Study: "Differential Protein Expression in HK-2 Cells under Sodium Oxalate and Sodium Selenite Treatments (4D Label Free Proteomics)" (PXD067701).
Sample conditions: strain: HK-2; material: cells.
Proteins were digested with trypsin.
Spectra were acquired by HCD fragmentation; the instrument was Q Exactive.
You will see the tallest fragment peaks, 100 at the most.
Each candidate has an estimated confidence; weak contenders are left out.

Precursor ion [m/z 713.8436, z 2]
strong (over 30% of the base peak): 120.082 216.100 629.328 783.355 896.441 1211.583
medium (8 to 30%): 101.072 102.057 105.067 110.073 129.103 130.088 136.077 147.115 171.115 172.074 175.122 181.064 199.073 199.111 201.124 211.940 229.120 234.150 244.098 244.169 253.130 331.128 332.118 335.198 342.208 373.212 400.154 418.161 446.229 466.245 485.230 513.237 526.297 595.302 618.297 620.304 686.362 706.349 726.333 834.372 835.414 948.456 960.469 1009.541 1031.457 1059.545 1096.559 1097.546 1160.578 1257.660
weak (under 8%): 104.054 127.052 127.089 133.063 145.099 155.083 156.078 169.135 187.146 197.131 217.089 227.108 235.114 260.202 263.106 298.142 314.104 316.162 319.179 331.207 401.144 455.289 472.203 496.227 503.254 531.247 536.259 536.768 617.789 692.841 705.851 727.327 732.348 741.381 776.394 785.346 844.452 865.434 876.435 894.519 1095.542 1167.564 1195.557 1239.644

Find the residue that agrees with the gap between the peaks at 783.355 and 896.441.
The spacing of 113.086 matches leucine or isoleucine (L/I), whose residue mass is 113.084.

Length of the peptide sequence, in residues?
Residue count: 13.

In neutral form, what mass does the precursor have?
That works out to 1425.673 Da: (m/z − 1.00728) × 2.

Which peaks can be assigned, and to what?
y1 +R 175.122
y3 +SG 319.179
y4 +F 466.245
y6 +ME 726.333
y7 +G 783.355
y8 +L 896.441
y10 +SL 1096.559
y11 +D 1211.583
b2 +SQ 216.100
b3 +D 331.128
b4 +S 418.161
b5 +L 531.247
b2-NH3 199.073
b3-NH3 314.104
b4-H2O 400.154
b5-H2O 513.237
a5 503.254
Imm-Q 101.072
Imm-E 102.057
Imm-M 104.054
Imm-F 120.082

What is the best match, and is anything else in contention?
  SQDSLLGMEFSGR (0.99)